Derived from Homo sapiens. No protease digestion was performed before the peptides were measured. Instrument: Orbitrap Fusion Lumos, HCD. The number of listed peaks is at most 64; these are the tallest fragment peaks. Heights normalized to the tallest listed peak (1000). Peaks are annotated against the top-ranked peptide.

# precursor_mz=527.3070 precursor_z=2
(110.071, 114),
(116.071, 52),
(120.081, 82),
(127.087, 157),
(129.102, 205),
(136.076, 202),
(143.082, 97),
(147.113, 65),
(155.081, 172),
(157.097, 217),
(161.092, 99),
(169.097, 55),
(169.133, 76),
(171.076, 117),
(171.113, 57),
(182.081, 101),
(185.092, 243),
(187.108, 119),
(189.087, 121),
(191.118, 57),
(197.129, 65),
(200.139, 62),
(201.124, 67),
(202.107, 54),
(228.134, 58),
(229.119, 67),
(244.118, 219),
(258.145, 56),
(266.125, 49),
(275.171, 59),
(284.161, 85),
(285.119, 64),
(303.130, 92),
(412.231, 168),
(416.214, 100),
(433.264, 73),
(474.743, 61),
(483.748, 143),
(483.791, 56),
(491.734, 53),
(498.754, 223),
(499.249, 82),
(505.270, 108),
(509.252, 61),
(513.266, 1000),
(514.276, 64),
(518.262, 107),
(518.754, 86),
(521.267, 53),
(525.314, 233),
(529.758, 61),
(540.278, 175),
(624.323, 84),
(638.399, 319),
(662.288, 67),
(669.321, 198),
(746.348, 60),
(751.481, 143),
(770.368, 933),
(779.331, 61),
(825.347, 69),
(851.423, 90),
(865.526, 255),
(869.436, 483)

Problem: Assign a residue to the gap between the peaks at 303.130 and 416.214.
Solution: The separation is 113.084, consistent with leucine or isoleucine (L/I) at residue mass 113.084.

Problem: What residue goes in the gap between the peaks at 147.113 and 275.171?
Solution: Measured gap 128.058 versus residue mass 128.059: a match to glutamine (Q).

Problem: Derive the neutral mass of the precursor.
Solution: The m/z less the proton mass (1.00728), all multiplied by 2, is 1052.599 Da.

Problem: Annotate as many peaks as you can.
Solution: 147.113 y_1 +K | 275.171 y_2 +Q | 412.231 y_3 +H | 525.314 y_4 +I | 638.399 y_5 +I | 751.481 y_6 +L | 865.526 y_7 +N | 433.264 y_7++ | 483.791 y_8++ +T | 189.087 b_2 +ST | 303.130 b_3 +N | 416.214 b_4 +L | 129.102 y_1-H2O | 258.145 y_2-NH3 | 171.076 b_2-H2O | 285.119 b_3-H2O | 161.092 a_2 | 110.071 imm(H)

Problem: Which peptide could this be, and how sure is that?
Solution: STNLIIHQK 99%